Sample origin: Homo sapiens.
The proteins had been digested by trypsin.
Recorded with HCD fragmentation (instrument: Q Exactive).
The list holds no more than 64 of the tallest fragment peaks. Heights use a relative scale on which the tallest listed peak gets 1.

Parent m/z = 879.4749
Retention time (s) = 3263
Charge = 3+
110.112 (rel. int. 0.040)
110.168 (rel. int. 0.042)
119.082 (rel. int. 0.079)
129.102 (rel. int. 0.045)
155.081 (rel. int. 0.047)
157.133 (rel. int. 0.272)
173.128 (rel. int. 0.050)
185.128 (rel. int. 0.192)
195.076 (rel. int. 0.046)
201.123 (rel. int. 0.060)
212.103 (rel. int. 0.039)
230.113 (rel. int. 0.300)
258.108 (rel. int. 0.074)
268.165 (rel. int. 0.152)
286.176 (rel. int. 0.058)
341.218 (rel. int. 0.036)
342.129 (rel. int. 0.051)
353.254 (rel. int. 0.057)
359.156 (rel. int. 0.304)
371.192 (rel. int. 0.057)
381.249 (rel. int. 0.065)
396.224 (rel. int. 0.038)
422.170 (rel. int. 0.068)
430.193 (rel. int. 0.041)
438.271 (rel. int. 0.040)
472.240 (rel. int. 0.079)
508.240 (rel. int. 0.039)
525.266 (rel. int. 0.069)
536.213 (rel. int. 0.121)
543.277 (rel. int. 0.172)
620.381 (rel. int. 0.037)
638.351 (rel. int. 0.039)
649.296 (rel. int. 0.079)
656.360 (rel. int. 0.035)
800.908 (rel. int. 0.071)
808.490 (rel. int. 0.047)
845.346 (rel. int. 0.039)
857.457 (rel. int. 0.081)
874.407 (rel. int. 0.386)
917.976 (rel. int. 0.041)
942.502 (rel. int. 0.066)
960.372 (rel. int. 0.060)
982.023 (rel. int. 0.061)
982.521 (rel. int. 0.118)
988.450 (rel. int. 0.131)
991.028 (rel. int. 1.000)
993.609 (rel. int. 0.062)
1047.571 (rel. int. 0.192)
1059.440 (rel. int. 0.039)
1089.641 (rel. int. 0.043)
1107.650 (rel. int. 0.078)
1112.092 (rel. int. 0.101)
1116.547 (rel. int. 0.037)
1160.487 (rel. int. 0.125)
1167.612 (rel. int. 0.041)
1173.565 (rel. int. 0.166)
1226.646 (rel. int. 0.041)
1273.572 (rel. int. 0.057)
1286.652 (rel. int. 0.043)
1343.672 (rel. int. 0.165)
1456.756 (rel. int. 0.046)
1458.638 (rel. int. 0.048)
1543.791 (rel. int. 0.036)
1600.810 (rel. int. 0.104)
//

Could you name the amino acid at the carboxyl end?
K, lysine.

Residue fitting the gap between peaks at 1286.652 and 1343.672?
A gap of 57.020 fits glycine (G), residue mass 57.021.

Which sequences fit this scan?
AITQELPGLLGSLGLGKNPGALNC(+57.02)DK
Match confidence: confident

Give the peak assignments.
129.10 y1-H2O, 155.08 int(PG), 157.13 a2, 185.13 b2, 212.10 int(NP), 230.11 int(TQ), 258.11 int(QE), 268.17 b3-H2O, 286.18 b3, 341.22 int(GLLG), 359.16 int(TQE), 371.19 int(QEL), 381.25 int(LPGL), 396.22 b4-H2O, 422.17 y3, 438.27 int(PGLLG), 472.24 int(ITQE), 525.27 b5-H2O, 536.21 y4, 543.28 b5, 638.35 b6-H2O, 649.30 y5, 656.36 b6, 800.91 y16 2+, 857.46 y17 2+, 874.41 y8, 942.50 y19 2+, 982.02 y20-H2O 2+, 982.52 y20-NH3 2+, 988.45 y9, 991.03 y20 2+, 1047.57 y21 2+, 1112.09 y22 2+, 1116.55 y10, 1167.61 y23-NH3 2+, 1173.57 y11, 1226.65 y24 2+, 1286.65 y12, 1343.67 y13, 1456.76 y14, 1543.79 y15, 1600.81 y16
Further peaks fit a co-eluting peptide: TVVGQITVDMMYGGMR (2+), giving 201.12 b2, 845.35 y7, 960.37 y8, 1059.44 y9, 1160.49 y10, 1273.57 y11